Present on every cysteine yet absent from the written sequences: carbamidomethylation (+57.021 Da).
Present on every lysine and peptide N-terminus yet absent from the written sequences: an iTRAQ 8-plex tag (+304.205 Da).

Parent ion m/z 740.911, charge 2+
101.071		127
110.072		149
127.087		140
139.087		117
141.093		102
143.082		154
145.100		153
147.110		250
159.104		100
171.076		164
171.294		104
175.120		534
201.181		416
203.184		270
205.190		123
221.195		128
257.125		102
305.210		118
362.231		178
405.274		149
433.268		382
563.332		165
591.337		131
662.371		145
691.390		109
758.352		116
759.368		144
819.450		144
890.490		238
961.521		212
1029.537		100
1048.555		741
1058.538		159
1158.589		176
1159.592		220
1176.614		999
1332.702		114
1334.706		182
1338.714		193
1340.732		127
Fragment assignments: 101.071 (imm(Q)); 143.082 (int(AA)); 175.120 (y1); 257.125 (int(QQ)); 405.274 (a1); 433.268 (b1); 563.332 (y5); 591.337 (b3); 662.371 (b4); 691.390 (y6); 819.450 (y7); 890.490 (y8); 961.521 (y9); 1029.537 (b8-NH3); 1048.555 (y10); 1176.614 (b9-NH3)
Assignment: QSAAQQGAFLR
Est. probability: 99%
Other possibilities: none close
Mods: only the fixed ones; Molecular formula: C57[13C]7H105N20[15N]O19; Monoisotopic mass: 1479.8101 Da; Backbone bonds with an ion: 7 of 10; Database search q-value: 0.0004

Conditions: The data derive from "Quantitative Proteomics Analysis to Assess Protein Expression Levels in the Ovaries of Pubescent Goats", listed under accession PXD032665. Taxon: Capra hircus. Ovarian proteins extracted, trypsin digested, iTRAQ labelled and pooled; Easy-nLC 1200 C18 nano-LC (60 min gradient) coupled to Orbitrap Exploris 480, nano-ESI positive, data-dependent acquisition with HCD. The digest was prepared with trypsin.